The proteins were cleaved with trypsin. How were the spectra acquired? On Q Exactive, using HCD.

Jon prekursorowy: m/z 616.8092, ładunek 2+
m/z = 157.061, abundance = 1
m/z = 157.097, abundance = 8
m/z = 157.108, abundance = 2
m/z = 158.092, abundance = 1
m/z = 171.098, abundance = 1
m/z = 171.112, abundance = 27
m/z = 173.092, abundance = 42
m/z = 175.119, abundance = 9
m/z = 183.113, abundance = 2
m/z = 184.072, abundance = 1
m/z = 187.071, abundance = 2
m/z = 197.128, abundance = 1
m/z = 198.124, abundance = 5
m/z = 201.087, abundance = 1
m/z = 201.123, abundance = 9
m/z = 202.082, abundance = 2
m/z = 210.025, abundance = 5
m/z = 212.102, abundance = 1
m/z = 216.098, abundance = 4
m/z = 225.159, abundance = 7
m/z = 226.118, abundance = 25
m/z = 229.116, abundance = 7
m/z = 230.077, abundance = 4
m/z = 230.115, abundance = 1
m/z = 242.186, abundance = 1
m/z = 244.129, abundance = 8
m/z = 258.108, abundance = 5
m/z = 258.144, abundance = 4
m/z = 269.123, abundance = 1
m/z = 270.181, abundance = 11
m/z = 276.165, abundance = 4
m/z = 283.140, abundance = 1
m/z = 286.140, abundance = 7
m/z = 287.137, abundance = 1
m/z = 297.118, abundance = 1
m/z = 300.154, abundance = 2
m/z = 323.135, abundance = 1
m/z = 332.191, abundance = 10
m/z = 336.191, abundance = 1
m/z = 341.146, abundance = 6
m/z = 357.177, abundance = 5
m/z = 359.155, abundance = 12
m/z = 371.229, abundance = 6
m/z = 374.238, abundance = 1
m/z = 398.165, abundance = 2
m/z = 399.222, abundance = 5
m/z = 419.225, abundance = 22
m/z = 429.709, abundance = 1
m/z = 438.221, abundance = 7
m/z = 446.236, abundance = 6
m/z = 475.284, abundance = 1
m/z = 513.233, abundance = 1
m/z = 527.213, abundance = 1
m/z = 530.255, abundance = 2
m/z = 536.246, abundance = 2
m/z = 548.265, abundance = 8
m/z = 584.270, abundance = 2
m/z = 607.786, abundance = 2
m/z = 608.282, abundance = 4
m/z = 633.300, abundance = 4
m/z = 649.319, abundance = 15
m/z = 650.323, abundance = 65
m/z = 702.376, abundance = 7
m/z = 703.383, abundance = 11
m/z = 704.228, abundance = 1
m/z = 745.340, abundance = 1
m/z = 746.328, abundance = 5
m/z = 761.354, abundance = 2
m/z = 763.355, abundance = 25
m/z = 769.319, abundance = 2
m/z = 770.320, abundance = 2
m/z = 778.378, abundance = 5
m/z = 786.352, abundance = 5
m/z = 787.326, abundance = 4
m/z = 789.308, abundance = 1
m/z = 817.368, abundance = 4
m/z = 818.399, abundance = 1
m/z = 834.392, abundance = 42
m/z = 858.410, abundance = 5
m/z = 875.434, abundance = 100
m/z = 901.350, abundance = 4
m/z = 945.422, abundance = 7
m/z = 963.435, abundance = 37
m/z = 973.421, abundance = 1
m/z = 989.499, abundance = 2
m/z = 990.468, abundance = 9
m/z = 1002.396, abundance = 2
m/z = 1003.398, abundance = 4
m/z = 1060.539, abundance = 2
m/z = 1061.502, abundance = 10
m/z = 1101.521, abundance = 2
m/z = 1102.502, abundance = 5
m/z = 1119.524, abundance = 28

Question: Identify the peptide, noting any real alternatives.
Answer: IGVEANTESGQK
Est. probability: 99%

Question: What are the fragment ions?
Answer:
834.39: y8
963.44: y9
1119.52: y11
171.11: b2
763.36: y7
419.23: y4
649.32: y6
270.18: b3
332.19: y3
548.27: y5
945.42: y9-H2O
286.14: int. GVE
371.23: a4
399.22: b4
746.33: y7-NH3
1102.50: y11-NH3
357.18: int. GVEA
817.37: y8-NH3
258.14: y2-NH3
530.26: y5-H2O
1101.52: y11-H2O
300.15: int. VEA
242.19: a3
745.34: y7-H2O

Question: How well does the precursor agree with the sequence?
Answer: A theoretical m/z of 616.8095 puts the error at -0.5 ppm.

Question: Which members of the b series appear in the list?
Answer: b2, b3 and b4.